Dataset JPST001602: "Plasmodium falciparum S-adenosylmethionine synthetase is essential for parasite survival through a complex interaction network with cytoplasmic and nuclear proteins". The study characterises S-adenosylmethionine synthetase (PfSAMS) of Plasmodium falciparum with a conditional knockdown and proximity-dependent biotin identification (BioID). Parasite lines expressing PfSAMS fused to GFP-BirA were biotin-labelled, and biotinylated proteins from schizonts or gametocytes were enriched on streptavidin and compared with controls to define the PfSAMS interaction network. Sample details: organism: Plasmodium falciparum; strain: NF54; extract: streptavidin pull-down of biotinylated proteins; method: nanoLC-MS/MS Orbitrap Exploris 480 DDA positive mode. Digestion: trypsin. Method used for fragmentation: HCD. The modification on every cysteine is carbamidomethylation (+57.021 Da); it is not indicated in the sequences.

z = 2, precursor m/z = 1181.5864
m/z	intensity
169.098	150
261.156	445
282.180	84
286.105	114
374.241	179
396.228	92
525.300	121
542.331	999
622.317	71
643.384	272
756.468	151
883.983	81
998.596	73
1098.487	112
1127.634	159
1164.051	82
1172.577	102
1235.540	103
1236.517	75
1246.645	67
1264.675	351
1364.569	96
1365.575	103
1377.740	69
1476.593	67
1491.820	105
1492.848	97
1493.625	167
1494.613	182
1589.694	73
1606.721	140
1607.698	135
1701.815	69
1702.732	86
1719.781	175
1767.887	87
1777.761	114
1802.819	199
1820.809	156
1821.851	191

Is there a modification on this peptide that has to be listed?
The answer is no.

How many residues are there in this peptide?
Its length is 20 residues.

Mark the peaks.
m/z 261.16: y2
m/z 374.24: y3
m/z 542.33: y5
m/z 643.38: y6
m/z 756.47: y7
m/z 998.60: y9
m/z 1127.63: y10
m/z 1264.68: y11
m/z 1491.82: y13
m/z 883.98: y15²⁺
m/z 1098.49: b9
m/z 1235.54: b10
m/z 1364.57: b11
m/z 1493.63: b12
m/z 1606.72: b13
m/z 1719.78: b14
m/z 1820.81: b15
m/z 525.30: y5-NH3
m/z 286.11: b3-H2O
m/z 1476.59: b12-NH3
m/z 1589.69: b13-NH3
m/z 1702.73: b14-NH3
m/z 1802.82: b15-H2O
m/z 1172.58: parent-H2O²⁺
m/z 169.10: internal PA
m/z 282.18: internal PAL
m/z 396.23: internal PALN
m/z 1365.58: b11 M+1

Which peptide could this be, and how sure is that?
ESSYEFQNIHEEILTPALNK
Match probability: 0.99
Other contenders: none found

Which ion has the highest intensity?
At m/z 542.331 the ion is y5, which denotes the last 5 residues (PALNK), charge 1+.

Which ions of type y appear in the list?
y2, y3, y5, y6, y7, y9, y10, y11, y13 and y15.

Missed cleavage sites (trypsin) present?
No missed sites.